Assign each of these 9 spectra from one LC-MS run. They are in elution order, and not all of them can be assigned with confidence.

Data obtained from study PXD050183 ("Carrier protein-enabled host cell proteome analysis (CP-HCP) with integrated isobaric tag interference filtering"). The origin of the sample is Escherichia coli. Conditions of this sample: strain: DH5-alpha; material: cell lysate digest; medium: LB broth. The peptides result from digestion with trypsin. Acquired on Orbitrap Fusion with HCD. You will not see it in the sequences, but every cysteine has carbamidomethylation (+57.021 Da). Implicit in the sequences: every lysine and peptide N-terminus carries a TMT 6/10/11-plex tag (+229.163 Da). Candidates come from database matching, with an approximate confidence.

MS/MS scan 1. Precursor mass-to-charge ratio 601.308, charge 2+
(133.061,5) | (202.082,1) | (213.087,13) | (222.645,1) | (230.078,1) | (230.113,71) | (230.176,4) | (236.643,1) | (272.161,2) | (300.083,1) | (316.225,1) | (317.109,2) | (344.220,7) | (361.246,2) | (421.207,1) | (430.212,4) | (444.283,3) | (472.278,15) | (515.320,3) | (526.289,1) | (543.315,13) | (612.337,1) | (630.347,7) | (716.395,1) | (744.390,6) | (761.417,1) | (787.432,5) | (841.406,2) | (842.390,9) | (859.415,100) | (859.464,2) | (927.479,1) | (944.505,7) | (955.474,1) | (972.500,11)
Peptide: NQASNDLPN
Certainty: almost certain, 99%
Modified residues: only the fixed ones | Neutral mass: 1200.601 Da
Annotation:
(133.061,5) y1 | (202.082,1) int SN | (213.087,13) y2-NH3 | (222.645,1) unknown | (230.078,1) int ND | (230.113,71) y2 | (230.176,4) unknown | (236.643,1) unknown | (272.161,2) unknown | (300.083,1) unknown | (316.225,1) a1 | (317.109,2) int SND | (344.220,7) b1 | (361.246,2) unknown | (421.207,1) unknown | (430.212,4) unknown | (444.283,3) a2 | (472.278,15) b2 | (515.320,3) a3 | (526.289,1) b3-NH3 | (543.315,13) b3 | (612.337,1) b4-H2O | (630.347,7) b4 | (716.395,1) a5 | (744.390,6) b5 | (761.417,1) unknown | (787.432,5) unknown | (841.406,2) b6-H2O | (842.390,9) b6-NH3 | (859.415,100) b6 | (859.464,2) unknown | (927.479,1) unknown | (944.505,7) a7 | (955.474,1) b7-NH3 | (972.500,11) b7

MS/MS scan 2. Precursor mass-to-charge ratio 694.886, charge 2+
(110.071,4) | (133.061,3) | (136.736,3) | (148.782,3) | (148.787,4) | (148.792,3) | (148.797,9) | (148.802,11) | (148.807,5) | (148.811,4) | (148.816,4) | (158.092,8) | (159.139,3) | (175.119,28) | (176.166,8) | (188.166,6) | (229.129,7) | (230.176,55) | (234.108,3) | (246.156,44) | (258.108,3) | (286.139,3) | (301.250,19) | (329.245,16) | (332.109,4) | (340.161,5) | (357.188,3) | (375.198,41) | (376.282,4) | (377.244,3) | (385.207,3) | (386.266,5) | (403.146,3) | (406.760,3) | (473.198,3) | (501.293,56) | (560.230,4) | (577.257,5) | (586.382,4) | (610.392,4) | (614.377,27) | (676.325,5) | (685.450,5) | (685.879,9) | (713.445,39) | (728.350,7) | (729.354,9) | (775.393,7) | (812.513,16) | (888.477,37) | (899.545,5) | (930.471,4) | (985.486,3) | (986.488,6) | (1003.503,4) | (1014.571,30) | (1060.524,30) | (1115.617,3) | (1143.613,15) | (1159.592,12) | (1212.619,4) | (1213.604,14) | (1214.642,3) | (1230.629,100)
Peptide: VGDIVVSDEAR
Certainty: almost certain, 99%
Modified residues: only the fixed ones | Neutral mass: 1387.757 Da
Annotation:
(110.071,4) unknown | (133.061,3) unknown | (136.736,3) unknown | (148.782,3) unknown | (148.787,4) unknown | (148.792,3) unknown | (148.797,9) unknown | (148.802,11) unknown | (148.807,5) unknown | (148.811,4) unknown | (148.816,4) unknown | (158.092,8) y1-NH3 | (159.139,3) unknown | (175.119,28) y1 | (176.166,8) unknown | (188.166,6) unknown | (229.129,7) y2-NH3 | (230.176,55) unknown | (234.108,3) unknown | (246.156,44) y2 | (258.108,3) unknown | (286.139,3) int GDI | (301.250,19) unknown | (329.245,16) unknown | (332.109,4) int SDE | (340.161,5) unknown | (357.188,3) y3-H2O | (375.198,41) y3 | (376.282,4) unknown | (377.244,3) unknown | (385.207,3) int GDIV | (386.266,5) b2 | (403.146,3) int SDEA | (406.760,3) unknown | (473.198,3) y4-NH3 | (501.293,56) b3 | (560.230,4) y5-NH3 | (577.257,5) y5 | (586.382,4) unknown | (610.392,4) unknown | (614.377,27) b4 | (676.325,5) y6 | (685.450,5) unknown | (685.879,9) parent-H2O++ | (713.445,39) b5 | (728.350,7) unknown | (729.354,9) unknown | (775.393,7) y7 | (812.513,16) b6 | (888.477,37) y8 | (899.545,5) b7 | (930.471,4) unknown | (985.486,3) y9-H2O | (986.488,6) y9-NH3 | (1003.503,4) y9 | (1014.571,30) b8 | (1060.524,30) y10 | (1115.617,3) a9 | (1143.613,15) b9 | (1159.592,12) unknown | (1212.619,4) unknown | (1213.604,14) unknown | (1214.642,3) b10 | (1230.629,100) unknown

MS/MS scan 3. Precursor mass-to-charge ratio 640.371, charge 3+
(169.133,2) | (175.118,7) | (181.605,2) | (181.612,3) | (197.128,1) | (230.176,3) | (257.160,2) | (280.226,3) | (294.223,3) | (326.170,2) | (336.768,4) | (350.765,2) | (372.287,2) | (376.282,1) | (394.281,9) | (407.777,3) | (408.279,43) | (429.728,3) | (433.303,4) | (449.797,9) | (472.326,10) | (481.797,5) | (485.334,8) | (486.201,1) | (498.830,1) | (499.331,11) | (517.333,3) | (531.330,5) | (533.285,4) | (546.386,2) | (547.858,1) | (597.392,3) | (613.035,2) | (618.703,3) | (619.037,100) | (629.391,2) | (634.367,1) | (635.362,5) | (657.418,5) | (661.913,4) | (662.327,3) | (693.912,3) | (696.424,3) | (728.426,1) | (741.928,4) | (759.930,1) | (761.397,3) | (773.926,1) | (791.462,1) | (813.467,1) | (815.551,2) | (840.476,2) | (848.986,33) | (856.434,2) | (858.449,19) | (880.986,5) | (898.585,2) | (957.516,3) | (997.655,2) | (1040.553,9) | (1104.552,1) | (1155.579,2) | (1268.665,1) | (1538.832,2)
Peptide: KLDM[Oxidation]VPVECVVR
Certainty: almost certain, 99%
Modified residues: oxidation on M4 | Neutral mass: 1918.091 Da
Annotation:
(169.133,2) unknown | (175.118,7) y1 | (181.605,2) unknown | (181.612,3) unknown | (197.128,1) unknown | (230.176,3) unknown | (257.160,2) y2-NH3 | (280.226,3) unknown | (294.223,3) b1++ | (326.170,2) int PVE | (336.768,4) unknown | (350.765,2) b2++ | (372.287,2) unknown | (376.282,1) unknown | (394.281,9) unknown | (407.777,3) unknown | (408.279,43) b3++ | (429.728,3) y7++ | (433.303,4) unknown | (449.797,9) unknown | (472.326,10) unknown | (481.797,5) b4++ | (485.334,8) unknown | (486.201,1) int PVEC | (498.830,1) unknown | (499.331,11) unknown | (517.333,3) unknown | (531.330,5) b5++ | (533.285,4) y4 | (546.386,2) unknown | (547.858,1) unknown | (597.392,3) unknown | (613.035,2) unknown | (618.703,3) unknown | (619.037,100) parent-CH4SO+++ | (629.391,2) b7++ | (634.367,1) parent-H2O+++ | (635.362,5) unknown | (657.418,5) unknown | (661.913,4) unknown | (662.327,3) y5 | (693.912,3) b8++ | (696.424,3) unknown | (728.426,1) unknown | (741.928,4) unknown | (759.930,1) unknown | (761.397,3) y6 | (773.926,1) b9++ | (791.462,1) unknown | (813.467,1) unknown | (815.551,2) b3 | (840.476,2) unknown | (848.986,33) unknown | (856.434,2) unknown | (858.449,19) y7 | (880.986,5) unknown | (898.585,2) b4-CH4SO | (957.516,3) y8 | (997.655,2) b5-CH4SO | (1040.553,9) unknown | (1104.552,1) y9 | (1155.579,2) unknown | (1268.665,1) y11-CH4SO | (1538.832,2) unknown

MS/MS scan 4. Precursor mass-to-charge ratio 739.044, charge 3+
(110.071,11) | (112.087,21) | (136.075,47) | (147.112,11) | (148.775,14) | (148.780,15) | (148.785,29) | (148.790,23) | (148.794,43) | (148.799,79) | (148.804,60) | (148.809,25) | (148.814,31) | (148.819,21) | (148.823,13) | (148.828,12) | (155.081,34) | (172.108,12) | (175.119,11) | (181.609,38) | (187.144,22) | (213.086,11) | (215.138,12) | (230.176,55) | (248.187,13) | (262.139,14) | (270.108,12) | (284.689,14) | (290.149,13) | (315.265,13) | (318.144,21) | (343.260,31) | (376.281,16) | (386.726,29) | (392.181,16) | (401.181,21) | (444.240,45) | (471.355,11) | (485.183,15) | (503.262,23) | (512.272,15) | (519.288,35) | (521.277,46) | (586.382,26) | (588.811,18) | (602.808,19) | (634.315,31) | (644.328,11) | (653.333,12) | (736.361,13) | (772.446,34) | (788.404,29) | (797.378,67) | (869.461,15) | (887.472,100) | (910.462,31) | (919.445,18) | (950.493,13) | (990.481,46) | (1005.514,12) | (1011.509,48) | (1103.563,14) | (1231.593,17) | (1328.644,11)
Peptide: AM[Oxidation]LHAQSGISSDIGTTPGAR
Certainty: about even, 60%
Neutral mass: 2214.110 Da
Annotation:
(110.071,11) imm. H | (112.087,21) unknown | (136.075,47) unknown | (147.112,11) unknown | (148.775,14) unknown | (148.780,15) unknown | (148.785,29) unknown | (148.790,23) unknown | (148.794,43) unknown | (148.799,79) unknown | (148.804,60) unknown | (148.809,25) unknown | (148.814,31) unknown | (148.819,21) unknown | (148.823,13) unknown | (148.828,12) unknown | (155.081,34) unknown | (172.108,12) unknown | (175.119,11) y1 | (181.609,38) unknown | (187.144,22) unknown | (213.086,11) unknown | (215.138,12) unknown | (230.176,55) cleaved tag | (248.187,13) unknown | (262.139,14) unknown | (270.108,12) unknown | (284.689,14) unknown | (290.149,13) unknown | (315.265,13) unknown | (318.144,21) unknown | (343.260,31) unknown | (376.281,16) unknown | (386.726,29) y8++ | (392.181,16) unknown | (401.181,21) unknown | (444.240,45) y9++ | (471.355,11) unknown | (485.183,15) unknown | (503.262,23) unknown | (512.272,15) b8-H2O++ | (519.288,35) unknown | (521.277,46) b8++ | (586.382,26) unknown | (588.811,18) unknown | (602.808,19) unknown | (634.315,31) unknown | (644.328,11) unknown | (653.333,12) unknown | (736.361,13) unknown | (772.446,34) y8 | (788.404,29) unknown | (797.378,67) unknown | (869.461,15) y9-H2O | (887.472,100) y9 | (910.462,31) unknown | (919.445,18) unknown | (950.493,13) unknown | (990.481,46) unknown | (1005.514,12) unknown | (1011.509,48) unknown | (1103.563,14) unknown | (1231.593,17) unknown | (1328.644,11) unknown

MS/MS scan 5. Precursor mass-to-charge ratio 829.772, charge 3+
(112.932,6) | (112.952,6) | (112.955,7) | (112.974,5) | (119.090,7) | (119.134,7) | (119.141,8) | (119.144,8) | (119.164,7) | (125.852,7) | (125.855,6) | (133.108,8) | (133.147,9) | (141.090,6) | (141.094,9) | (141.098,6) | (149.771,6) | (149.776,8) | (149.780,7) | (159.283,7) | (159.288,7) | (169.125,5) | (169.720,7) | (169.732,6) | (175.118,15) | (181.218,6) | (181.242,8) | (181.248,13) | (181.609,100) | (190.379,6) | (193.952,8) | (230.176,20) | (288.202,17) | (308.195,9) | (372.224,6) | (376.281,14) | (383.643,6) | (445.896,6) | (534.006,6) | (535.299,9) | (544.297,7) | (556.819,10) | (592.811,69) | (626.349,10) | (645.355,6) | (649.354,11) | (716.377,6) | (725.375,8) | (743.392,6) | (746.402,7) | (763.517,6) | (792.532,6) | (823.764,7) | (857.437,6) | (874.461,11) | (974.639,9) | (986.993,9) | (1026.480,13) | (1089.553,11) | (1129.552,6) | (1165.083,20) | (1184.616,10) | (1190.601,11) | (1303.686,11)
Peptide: AGREPSLEDLTSQQTEVELR
Certainty: almost certain, 99%
Modified residues: only the fixed ones | Neutral mass: 2486.294 Da
Annotation:
(112.932,6) unknown | (112.952,6) unknown | (112.955,7) unknown | (112.974,5) unknown | (119.090,7) unknown | (119.134,7) unknown | (119.141,8) unknown | (119.144,8) unknown | (119.164,7) unknown | (125.852,7) unknown | (125.855,6) unknown | (133.108,8) unknown | (133.147,9) unknown | (141.090,6) unknown | (141.094,9) unknown | (141.098,6) unknown | (149.771,6) unknown | (149.776,8) unknown | (149.780,7) unknown | (159.283,7) unknown | (159.288,7) unknown | (169.125,5) unknown | (169.720,7) unknown | (169.732,6) unknown | (175.118,15) y1 | (181.218,6) unknown | (181.242,8) unknown | (181.248,13) unknown | (181.609,100) unknown | (190.379,6) unknown | (193.952,8) unknown | (230.176,20) unknown | (288.202,17) y2 | (308.195,9) unknown | (372.224,6) unknown | (376.281,14) unknown | (383.643,6) unknown | (445.896,6) unknown | (534.006,6) unknown | (535.299,9) b8++ | (544.297,7) unknown | (556.819,10) unknown | (592.811,69) b9++ | (626.349,10) b4-NH3 | (645.355,6) y5 | (649.354,11) b10++ | (716.377,6) unknown | (725.375,8) unknown | (743.392,6) b12++ | (746.402,7) y6 | (763.517,6) unknown | (792.532,6) unknown | (823.764,7) parent-H2O+++ | (857.437,6) y7-NH3 | (874.461,11) y7 | (974.639,9) unknown | (986.993,9) unknown | (1026.480,13) unknown | (1089.553,11) y9 | (1129.552,6) unknown | (1165.083,20) unknown | (1184.616,10) b9 | (1190.601,11) y10 | (1303.686,11) y11

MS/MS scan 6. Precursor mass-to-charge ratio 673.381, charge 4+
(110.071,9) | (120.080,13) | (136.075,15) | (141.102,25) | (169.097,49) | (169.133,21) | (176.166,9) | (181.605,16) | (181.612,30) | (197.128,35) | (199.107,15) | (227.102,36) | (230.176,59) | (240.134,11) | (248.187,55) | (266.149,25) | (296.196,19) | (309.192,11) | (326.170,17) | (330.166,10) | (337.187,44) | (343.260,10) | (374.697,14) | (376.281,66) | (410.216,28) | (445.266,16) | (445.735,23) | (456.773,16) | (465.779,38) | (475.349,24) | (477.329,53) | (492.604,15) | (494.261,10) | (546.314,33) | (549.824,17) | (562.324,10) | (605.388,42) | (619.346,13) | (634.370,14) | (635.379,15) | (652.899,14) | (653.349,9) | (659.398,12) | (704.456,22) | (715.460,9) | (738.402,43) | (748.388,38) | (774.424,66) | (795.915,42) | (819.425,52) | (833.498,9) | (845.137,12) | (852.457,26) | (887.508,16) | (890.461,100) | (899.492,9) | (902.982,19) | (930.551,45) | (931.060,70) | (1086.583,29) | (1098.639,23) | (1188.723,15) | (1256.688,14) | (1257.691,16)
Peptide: FGQGEAAPVVAPAPAPAPEVQTK
Certainty: almost certain, 99%
Modified residues: only the fixed ones | Neutral mass: 2689.495 Da
Annotation:
(110.071,9) unknown | (120.080,13) imm. F | (136.075,15) unknown | (141.102,25) unknown | (169.097,49) unknown | (169.133,21) unknown | (176.166,9) unknown | (181.605,16) unknown | (181.612,30) unknown | (197.128,35) unknown | (199.107,15) unknown | (227.102,36) unknown | (230.176,59) unknown | (240.134,11) int AAP | (248.187,55) unknown | (266.149,25) int PAP | (296.196,19) int PVV | (309.192,11) unknown | (326.170,17) int PEV | (330.166,10) unknown | (337.187,44) int APAP | (343.260,10) unknown | (374.697,14) unknown | (376.281,66) y1 | (410.216,28) unknown | (445.266,16) unknown | (445.735,23) unknown | (456.773,16) y6-H2O++ | (465.779,38) y6++ | (475.349,24) unknown | (477.329,53) y2 | (492.604,15) unknown | (494.261,10) int PAPEV | (546.314,33) unknown | (549.824,17) y8++ | (562.324,10) b3 | (605.388,42) y3 | (619.346,13) b4 | (634.370,14) unknown | (635.379,15) unknown | (652.899,14) unknown | (653.349,9) unknown | (659.398,12) unknown | (704.456,22) y4 | (715.460,9) unknown | (738.402,43) unknown | (748.388,38) b5 | (774.424,66) unknown | (795.915,42) unknown | (819.425,52) b6 | (833.498,9) y5 | (845.137,12) unknown | (852.457,26) unknown | (887.508,16) unknown | (890.461,100) b7 | (899.492,9) unknown | (902.982,19) unknown | (930.551,45) y6 | (931.060,70) unknown | (1086.583,29) b9 | (1098.639,23) y8 | (1188.723,15) unknown | (1256.688,14) b11 | (1257.691,16) b11 13C

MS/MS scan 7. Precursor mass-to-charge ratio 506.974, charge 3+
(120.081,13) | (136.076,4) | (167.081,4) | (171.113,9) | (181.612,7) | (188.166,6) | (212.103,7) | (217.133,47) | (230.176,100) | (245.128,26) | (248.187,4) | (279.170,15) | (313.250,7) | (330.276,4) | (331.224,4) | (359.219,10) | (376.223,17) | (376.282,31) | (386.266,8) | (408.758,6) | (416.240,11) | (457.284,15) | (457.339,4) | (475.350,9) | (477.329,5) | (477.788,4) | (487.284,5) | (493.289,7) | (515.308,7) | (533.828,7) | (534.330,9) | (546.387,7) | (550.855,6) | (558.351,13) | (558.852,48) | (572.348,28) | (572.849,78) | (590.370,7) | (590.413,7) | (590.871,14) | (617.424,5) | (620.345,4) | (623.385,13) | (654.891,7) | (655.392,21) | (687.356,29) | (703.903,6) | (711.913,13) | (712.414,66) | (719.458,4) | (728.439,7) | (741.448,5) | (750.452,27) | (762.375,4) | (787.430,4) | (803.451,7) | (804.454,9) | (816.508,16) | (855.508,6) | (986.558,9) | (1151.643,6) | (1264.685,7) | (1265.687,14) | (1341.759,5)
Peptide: EGVGDVKPFL
Certainty: highly likely, 90%
Modified residues: only the fixed ones | Neutral mass: 1517.900 Da
Annotation:
(120.081,13) imm. F | (136.076,4) unknown | (167.081,4) unknown | (171.113,9) unknown | (181.612,7) unknown | (188.166,6) unknown | (212.103,7) unknown | (217.133,47) unknown | (230.176,100) unknown | (245.128,26) unknown | (248.187,4) unknown | (279.170,15) y2 | (313.250,7) unknown | (330.276,4) unknown | (331.224,4) a1 | (359.219,10) b1 | (376.223,17) y3 | (376.282,31) unknown | (386.266,8) unknown | (408.758,6) unknown | (416.240,11) b2 | (457.284,15) unknown | (457.339,4) unknown | (475.350,9) unknown | (477.329,5) unknown | (477.788,4) unknown | (487.284,5) unknown | (493.289,7) unknown | (515.308,7) b3 | (533.828,7) unknown | (534.330,9) unknown | (546.387,7) unknown | (550.855,6) unknown | (558.351,13) unknown | (558.852,48) unknown | (572.348,28) b7++ | (572.849,78) unknown | (590.370,7) unknown | (590.413,7) unknown | (590.871,14) unknown | (617.424,5) unknown | (620.345,4) unknown | (623.385,13) unknown | (654.891,7) unknown | (655.392,21) unknown | (687.356,29) b5 | (703.903,6) unknown | (711.913,13) unknown | (712.414,66) unknown | (719.458,4) unknown | (728.439,7) unknown | (741.448,5) unknown | (750.452,27) unknown | (762.375,4) unknown | (787.430,4) unknown | (803.451,7) unknown | (804.454,9) unknown | (816.508,16) unknown | (855.508,6) unknown | (986.558,9) unknown | (1151.643,6) unknown | (1264.685,7) unknown | (1265.687,14) unknown | (1341.759,5) unknown

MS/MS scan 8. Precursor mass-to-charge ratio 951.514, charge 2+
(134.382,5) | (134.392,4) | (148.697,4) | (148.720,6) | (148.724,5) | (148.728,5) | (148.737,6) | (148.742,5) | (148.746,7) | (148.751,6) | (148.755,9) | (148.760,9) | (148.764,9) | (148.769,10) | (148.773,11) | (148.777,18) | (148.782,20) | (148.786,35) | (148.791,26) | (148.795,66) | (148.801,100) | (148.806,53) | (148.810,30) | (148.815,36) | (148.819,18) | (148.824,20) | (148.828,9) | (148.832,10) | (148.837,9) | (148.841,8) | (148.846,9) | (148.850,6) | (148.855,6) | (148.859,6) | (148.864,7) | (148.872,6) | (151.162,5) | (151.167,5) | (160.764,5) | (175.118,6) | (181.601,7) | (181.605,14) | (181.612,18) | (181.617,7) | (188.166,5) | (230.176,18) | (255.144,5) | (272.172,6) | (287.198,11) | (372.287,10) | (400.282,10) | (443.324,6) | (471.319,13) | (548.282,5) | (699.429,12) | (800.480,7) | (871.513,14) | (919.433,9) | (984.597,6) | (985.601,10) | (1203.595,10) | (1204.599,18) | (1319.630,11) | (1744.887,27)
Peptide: GLAIDTALPSGEEFPR
Certainty: highly likely, 90%
Modified residues: only the fixed ones | Neutral mass: 1901.013 Da
Annotation:
(134.382,5) unknown | (134.392,4) unknown | (148.697,4) unknown | (148.720,6) unknown | (148.724,5) unknown | (148.728,5) unknown | (148.737,6) unknown | (148.742,5) unknown | (148.746,7) unknown | (148.751,6) unknown | (148.755,9) unknown | (148.760,9) unknown | (148.764,9) unknown | (148.769,10) unknown | (148.773,11) unknown | (148.777,18) unknown | (148.782,20) unknown | (148.786,35) unknown | (148.791,26) unknown | (148.795,66) unknown | (148.801,100) unknown | (148.806,53) unknown | (148.810,30) unknown | (148.815,36) unknown | (148.819,18) unknown | (148.824,20) unknown | (148.828,9) unknown | (148.832,10) unknown | (148.837,9) unknown | (148.841,8) unknown | (148.846,9) unknown | (148.850,6) unknown | (148.855,6) unknown | (148.859,6) unknown | (148.864,7) unknown | (148.872,6) unknown | (151.162,5) unknown | (151.167,5) unknown | (160.764,5) unknown | (175.118,6) y1 | (181.601,7) unknown | (181.605,14) unknown | (181.612,18) unknown | (181.617,7) unknown | (188.166,5) unknown | (230.176,18) unknown | (255.144,5) y2-NH3 | (272.172,6) y2 | (287.198,11) unknown | (372.287,10) a2 | (400.282,10) b2 | (443.324,6) a3 | (471.319,13) b3 | (548.282,5) y4 | (699.429,12) b5 | (800.480,7) b6 | (871.513,14) b7 | (919.433,9) unknown | (984.597,6) b8 | (985.601,10) unknown | (1203.595,10) y11 | (1204.599,18) unknown | (1319.630,11) unknown | (1744.887,27) unknown

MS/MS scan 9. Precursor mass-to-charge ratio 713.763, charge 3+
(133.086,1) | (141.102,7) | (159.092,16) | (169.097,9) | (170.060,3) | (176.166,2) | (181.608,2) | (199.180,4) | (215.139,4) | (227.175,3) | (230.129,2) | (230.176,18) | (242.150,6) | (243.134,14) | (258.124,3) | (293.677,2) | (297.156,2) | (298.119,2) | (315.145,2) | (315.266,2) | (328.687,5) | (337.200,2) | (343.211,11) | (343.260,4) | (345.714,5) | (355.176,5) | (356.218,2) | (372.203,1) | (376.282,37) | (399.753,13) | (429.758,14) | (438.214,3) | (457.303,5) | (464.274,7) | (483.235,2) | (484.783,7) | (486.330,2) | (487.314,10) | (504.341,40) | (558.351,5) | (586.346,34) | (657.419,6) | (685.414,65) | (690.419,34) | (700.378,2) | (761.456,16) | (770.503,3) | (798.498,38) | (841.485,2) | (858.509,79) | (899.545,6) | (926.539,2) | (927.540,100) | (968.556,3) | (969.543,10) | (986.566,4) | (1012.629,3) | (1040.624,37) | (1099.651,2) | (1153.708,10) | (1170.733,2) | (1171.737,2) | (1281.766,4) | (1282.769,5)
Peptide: LNEVIELLQPAWQK
Certainty: almost certain, 99%
Modified residues: only the fixed ones | Neutral mass: 2138.267 Da
Annotation:
(133.086,1) unknown | (141.102,7) int PA-CO | (159.092,16) imm. W | (169.097,9) int PA | (170.060,3) unknown | (176.166,2) unknown | (181.608,2) unknown | (199.180,4) int LL-CO | (215.139,4) int IE-CO | (227.175,3) int LL | (230.129,2) int AW-CO | (230.176,18) unknown | (242.150,6) int LQ | (243.134,14) int IE | (258.124,3) int AW | (293.677,2) unknown | (297.156,2) int QPA | (298.119,2) unknown | (315.145,2) int WQ | (315.266,2) a1 | (328.687,5) unknown | (337.200,2) y3-NH3++ | (343.211,11) unknown | (343.260,4) b1 | (345.714,5) y3++ | (355.176,5) int PAW | (356.218,2) int IEL | (372.203,1) unknown | (376.282,37) y1 | (399.753,13) unknown | (429.758,14) y5++ | (438.214,3) unknown | (457.303,5) b2 | (464.274,7) unknown | (483.235,2) int QPAW | (484.783,7) unknown | (486.330,2) y2-H2O | (487.314,10) y2-NH3 | (504.341,40) y2 | (558.351,5) a3 | (586.346,34) b3 | (657.419,6) a4 | (685.414,65) b4 | (690.419,34) y3 | (700.378,2) unknown | (761.456,16) y4 | (770.503,3) a5 | (798.498,38) b5 | (841.485,2) y5-NH3 | (858.509,79) y5 | (899.545,6) a6 | (926.539,2) unknown | (927.540,100) b6 | (968.556,3) unknown | (969.543,10) y6-NH3 | (986.566,4) y6 | (1012.629,3) a7 | (1040.624,37) b7 | (1099.651,2) y7 | (1153.708,10) b8 | (1170.733,2) unknown | (1171.737,2) unknown | (1281.766,4) b9 | (1282.769,5) b9 13C